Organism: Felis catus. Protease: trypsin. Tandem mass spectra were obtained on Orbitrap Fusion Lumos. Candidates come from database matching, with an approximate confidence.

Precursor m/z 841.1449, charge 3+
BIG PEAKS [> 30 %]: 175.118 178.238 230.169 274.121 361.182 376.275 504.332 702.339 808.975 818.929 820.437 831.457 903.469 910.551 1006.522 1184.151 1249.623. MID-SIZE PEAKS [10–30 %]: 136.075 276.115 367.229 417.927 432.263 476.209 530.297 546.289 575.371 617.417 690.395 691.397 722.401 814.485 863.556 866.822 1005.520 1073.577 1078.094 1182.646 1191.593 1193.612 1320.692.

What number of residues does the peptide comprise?
17 residues long.

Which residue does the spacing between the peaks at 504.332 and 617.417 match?
For a gap of 113.085, the match is leucine or isoleucine (L/I), with residue mass 113.084.

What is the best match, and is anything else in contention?
[+229.1629]-HYGDK[+229.1629]PVGMGGTFVIQK[+229.1629]
ID confidence: 99%

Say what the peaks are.
y1+	376.275
y2+	504.332
y3+	617.417
y5+	863.556
y13++	910.551
y16++	1078.094
b1+	367.229
b2+	530.297
b4+	702.339
b9++	722.401
b13++	903.469
b16++	1073.577
Y immonium	136.075
tag ion	230.169

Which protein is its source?
Chromosome 11 open reading frame 54 (CD1H11orf54, A0ABI7XIT2), residues 178 to 194.

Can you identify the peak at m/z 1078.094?
m/z 1078.094 is due to y16++, that is, the last 16 residues (YGDKPVGMGGTFVIQK), charge 2+.

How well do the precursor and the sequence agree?
A theoretical m/z of 841.1450 puts the error at -0.1 ppm.